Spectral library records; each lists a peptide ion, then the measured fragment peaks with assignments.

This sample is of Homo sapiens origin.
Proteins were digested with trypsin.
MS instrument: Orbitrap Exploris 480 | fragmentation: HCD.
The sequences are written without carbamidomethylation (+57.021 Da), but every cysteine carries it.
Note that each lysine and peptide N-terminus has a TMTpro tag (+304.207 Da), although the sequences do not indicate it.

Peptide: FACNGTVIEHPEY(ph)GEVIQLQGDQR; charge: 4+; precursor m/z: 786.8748
101.0710	30	immonium Q
102.0551	8	immonium E
110.0714	17	immonium H
114.1279	7	?
175.1191	16	y1
185.1650	9	?
197.1287	11	?
214.1553	9	IQ-CO internal
225.1236	10	?
242.1502	25	IQ internal
286.1515	9	y2-NH3
303.1779	100	y2
413.7123	6	y7-H2O++
414.2142	8	?
427.7115	7	?
428.2133	7	?
452.2835	19	b1
469.2300	8	?
470.1329	13	PEY(ph) internal
475.2264	36	y4
478.2354	6	?
523.3204	16	b2
527.1555	7	PEY(ph)G internal
585.2744	6	y5-H2O
586.2589	15	y5-NH3
603.2853	47	y5
609.2584	6	?
628.2022	13	?
656.1974	27	PEY(ph)GE internal
683.3515	17	b3
698.7624	7	?
698.7803	17	?
716.3694	58	y6
717.8641	7	?
754.6672	5	?
755.2663	8	PEY(ph)GEV internal
797.3949	6	b4
826.4168	9	y7-H2O
827.4000	19	y7-NH3
844.4276	49	y7
952.4261	15	?
955.4632	8	b6
957.5123	17	y8
980.4366	10	b14++
1031.4622	14	?
1035.3827	6	?
1036.4532	12	b15-NH3++
1044.9584	32	b15++
1045.4591	89	?
1054.5328	10	b7
1080.4941	6	?
1080.9965	23	?
1085.9879	8	b16-NH3++
1094.4929	22	b16++
1094.9938	54	b16++ isotope
1106.4567	6	?
1134.4526	7	?
1137.5398	6	?
1151.5365	11	?
1167.6173	12	b8
1296.6592	14	b9
1297.6625	18	b9 isotope
1433.7191	17	b10
1434.7236	19	b10 isotope
Match confidence: near certain, 99%

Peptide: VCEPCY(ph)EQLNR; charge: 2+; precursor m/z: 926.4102
114.1277	52	?
136.0618	18	?
140.1069	16	?
142.0863	18	?
143.7938	16	?
146.3468	15	?
147.1017	20	?
151.9420	16	?
151.9563	17	?
152.0119	16	?
152.0365	17	?
152.0569	16	?
153.9845	16	?
154.0436	16	?
161.6952	16	?
171.0863	16	?
175.1188	28	y1
214.8796	18	?
226.2811	23	?
226.2842	16	?
232.1770	25	?
239.5813	16	?
256.2467	16	?
287.1129	19	?
301.0128	16	?
305.2146	19	whole tag
322.2162	20	?
335.4451	17	?
404.2826	33	b1
433.1765	17	?
480.1970	17	?
530.3052	24	y4
564.3140	19	b2
615.1995	18	?
623.5128	16	?
693.3572	43	b3
724.8138	19	?
750.0858	17	?
772.7680	19	?
795.9820	17	?
871.2366	16	?
873.3985	16	?
886.4252	100	?
1068.2787	16	?
1079.4928	17	?
1159.4594	87	y8
1175.6110	21	?
1228.0857	18	?
1240.9481	21	?
1353.7306	18	?
1395.5400	18	?
1431.5057	24	y10-NH3
1448.5341	25	y10
1542.6804	25	?
1575.6769	17	?
1592.6971	17	?
1593.6925	36	?
1611.7095	30	?
1614.7137	27	?
1673.6500	21	?
1679.7449	17	?
1690.6732	49	?
1820.3232	16	?
1825.3604	18	?
Match confidence: near certain, 99%

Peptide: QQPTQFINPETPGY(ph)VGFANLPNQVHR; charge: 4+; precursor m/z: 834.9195
101.0708	23	immonium Q
112.1119	16	?
114.1275	20	?
120.0806	68	immonium F
136.0617	16	?
138.9210	15	?
175.1188	20	y1
181.0967	20	?
184.8425	14	?
216.1338	15	?
226.2808	22	?
227.1023	18	PE internal
312.1775	20	y2
327.1658	20	QPT internal
328.1497	27	PET internal
371.2138	25	?
371.7055	19	?
375.7038	15	y6++
398.1106	52	PGY(ph) internal
433.2722	28	b1
442.1924	18	NPET internal
493.5322	14	?
497.1796	25	PGY(ph)V internal
517.7827	26	?
561.3298	100	b2
630.0760	17	?
727.9846	14	?
728.3295	15	?
735.4813	14	?
746.7823	17	?
750.3989	93	y6
759.4316	22	b4
767.4069	16	?
786.2454	14	?
820.0759	15	?
825.9270	16	?
863.2618	14	?
863.4823	17	y7
866.9052	14	?
874.9152	35	y15++
887.4905	37	b5
921.2747	17	?
925.9412	18	?
977.5268	28	y8
1034.5601	34	b6
1048.5647	20	y9
1070.6975	16	?
1147.6414	14	b7
1252.6503	28	y11
1255.0833	15	?
1298.5751	14	?
1352.7252	22	?
1748.8247	19	y15
1767.3214	14	?
1796.8701	13	?
1817.1219	17	?
1871.8221	15	?
1895.9087	16	?
2318.0120	14	?
2720.6968	14	?
2896.6453	15	?
3006.5715	14	?
3150.4246	15	?
3213.4075	16	?
Match confidence: near certain, 99%